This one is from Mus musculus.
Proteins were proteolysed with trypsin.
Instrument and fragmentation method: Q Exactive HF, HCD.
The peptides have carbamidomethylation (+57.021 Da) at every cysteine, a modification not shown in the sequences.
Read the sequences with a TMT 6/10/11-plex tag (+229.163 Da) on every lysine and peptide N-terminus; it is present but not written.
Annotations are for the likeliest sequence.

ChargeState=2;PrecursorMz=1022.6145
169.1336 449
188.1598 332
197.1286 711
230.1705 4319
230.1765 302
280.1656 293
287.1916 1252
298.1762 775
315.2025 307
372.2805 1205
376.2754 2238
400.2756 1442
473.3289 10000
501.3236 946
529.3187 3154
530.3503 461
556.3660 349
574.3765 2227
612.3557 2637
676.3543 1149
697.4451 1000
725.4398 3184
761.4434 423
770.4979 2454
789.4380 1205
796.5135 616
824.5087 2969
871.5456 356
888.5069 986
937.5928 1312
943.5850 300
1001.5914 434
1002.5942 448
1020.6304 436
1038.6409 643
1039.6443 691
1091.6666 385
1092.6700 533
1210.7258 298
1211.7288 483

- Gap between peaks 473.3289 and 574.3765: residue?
  The difference is 101.0476, which corresponds to threonine (T), residue mass 101.0477.

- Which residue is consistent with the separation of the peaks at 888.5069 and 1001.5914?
  The step is 113.0845; leucine or isoleucine (L/I) has residue mass 113.0841 and matches it.

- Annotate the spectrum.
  {"y1": 376.2754, "y2": 473.3289, "y3": 574.3765, "y5": 770.4979, "y6": 871.5456, "b1": 287.1916, "b2": 400.2756, "b3": 529.3187, "b4": 676.3543, "b5": 789.4380, "b6": 888.5069, "b7": 1001.5914, "y3-H2O": 556.3660, "b4-CH4SO": 612.3557, "b5-CH4SO": 725.4398, "b6-CH4SO": 824.5087, "b7-CH4SO": 937.5928, "b8-CH4SO": 1038.6409, "b10-CH4SO": 1210.7258, "a2": 372.2805, "a3": 501.3236, "a5": 761.4434, "internal-PV-CO": 169.1336, "internal-PV": 197.1286, "internal-TPV-H2O": 280.1656, "internal-TPV": 298.1762, "whole tag": 230.1705, "b7 isotope": 1002.5942, "b8-CH4SO isotope": 1039.6443}

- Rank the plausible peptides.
  GLEM(+15.99)LVLTATPVTPK (99%)